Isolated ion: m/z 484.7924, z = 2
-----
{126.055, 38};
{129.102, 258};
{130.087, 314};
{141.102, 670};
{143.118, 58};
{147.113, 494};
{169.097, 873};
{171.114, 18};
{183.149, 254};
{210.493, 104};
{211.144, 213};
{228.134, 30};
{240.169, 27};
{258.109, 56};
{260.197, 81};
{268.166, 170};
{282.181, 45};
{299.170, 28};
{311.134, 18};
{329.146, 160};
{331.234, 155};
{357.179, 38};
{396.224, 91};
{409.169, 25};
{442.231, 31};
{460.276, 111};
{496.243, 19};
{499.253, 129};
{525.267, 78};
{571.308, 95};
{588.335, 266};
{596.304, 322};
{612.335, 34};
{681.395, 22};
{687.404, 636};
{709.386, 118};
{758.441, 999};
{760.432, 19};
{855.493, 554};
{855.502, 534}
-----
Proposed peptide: IPAVQEAIK 99%
Modified residues: none
Chemical formula: C44H77N11O13
Explained intensity: 89%
Measured neutral mass: 967.570 Da
Identified fragments: 129.102 (y1-H2O) | 130.087 (y1-NH3) | 141.102 (int PA-CO) | 143.118 (int AV-CO) | 147.113 (y1) | 169.097 (int PA) | 171.114 (int AV) | 183.149 (a2) | 211.144 (b2) | 228.134 (int VQ) | 258.109 (int QE) | 260.197 (y2) | 268.166 (int PAV) | 282.181 (b3) | 299.170 (int AVQ) | 311.134 (int QEA-H2O) | 329.146 (int QEA) | 331.234 (y3) | 357.179 (int VQE) | 396.224 (int PAVQ) | 442.231 (int QEAI) | 460.276 (y4) | 525.267 (int PAVQE) | 571.308 (y5-NH3) | 588.335 (y5) | 596.304 (int PAVQEA) | 681.395 (a7) | 687.404 (y6) | 709.386 (b7) | 758.441 (y7) | 855.493 (y8)

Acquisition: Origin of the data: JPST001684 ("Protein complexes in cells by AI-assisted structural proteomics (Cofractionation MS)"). The sample was sourced from Bacillus subtilis subsp. subtilis str. 168. Experimental condition: strain: 168. Proteins were proteolysed with trypsin. The instrument in this experiment was Q Exactive.